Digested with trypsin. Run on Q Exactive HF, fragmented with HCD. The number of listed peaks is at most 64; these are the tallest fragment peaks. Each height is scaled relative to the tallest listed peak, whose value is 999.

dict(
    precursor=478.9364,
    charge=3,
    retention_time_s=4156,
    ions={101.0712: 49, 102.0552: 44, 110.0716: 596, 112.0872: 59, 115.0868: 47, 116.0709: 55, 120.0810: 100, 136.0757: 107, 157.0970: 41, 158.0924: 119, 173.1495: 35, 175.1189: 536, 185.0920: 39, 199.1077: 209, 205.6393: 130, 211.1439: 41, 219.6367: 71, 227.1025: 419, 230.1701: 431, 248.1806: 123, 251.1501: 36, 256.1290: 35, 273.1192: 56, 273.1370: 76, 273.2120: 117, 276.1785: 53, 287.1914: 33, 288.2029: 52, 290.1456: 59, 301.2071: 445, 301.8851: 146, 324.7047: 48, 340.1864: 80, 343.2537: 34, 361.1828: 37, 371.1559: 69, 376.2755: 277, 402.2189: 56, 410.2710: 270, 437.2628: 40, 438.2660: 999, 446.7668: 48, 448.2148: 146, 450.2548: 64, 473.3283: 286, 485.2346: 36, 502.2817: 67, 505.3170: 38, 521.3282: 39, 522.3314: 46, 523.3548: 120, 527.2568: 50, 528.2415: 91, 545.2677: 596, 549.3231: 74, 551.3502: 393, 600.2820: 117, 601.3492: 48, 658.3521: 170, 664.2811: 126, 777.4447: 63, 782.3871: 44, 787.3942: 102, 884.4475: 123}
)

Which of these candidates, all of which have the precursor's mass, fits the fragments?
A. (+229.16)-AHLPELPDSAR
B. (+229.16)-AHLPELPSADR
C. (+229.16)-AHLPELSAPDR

B ((+229.16)-AHLPELPSADR).

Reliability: 99%
Annotation: 175.12 is y1; 290.15 is y2; 361.18 is y3; 448.21 is y4; 545.27 is y5; 273.14 is y5^2; 658.35 is y6; 787.39 is y7; 884.45 is y8; 301.21 is b1; 438.27 is b2; 219.64 is b2^2; 551.35 is b3; 276.18 is b3^2; 324.70 is b4^2; 777.44 is b5; 158.09 is y1-NH3; 273.12 is y2-NH3; 527.26 is y5-H2O; 528.24 is y5-NH3; 273.21 is a1; 410.27 is a2; 523.35 is a3; 157.10 is internal PS-CO; 185.09 is internal PS; 199.11 is internal PE-CO; 211.14 is internal LP; 227.10 is internal PE; 251.15 is internal HL; 256.13 is internal PSA; 340.19 is internal LPE; 371.16 is internal PSAD; 102.06 is imm. E; 110.07 is imm. H; 112.09 is imm. R-NH3; 230.17 is tag ion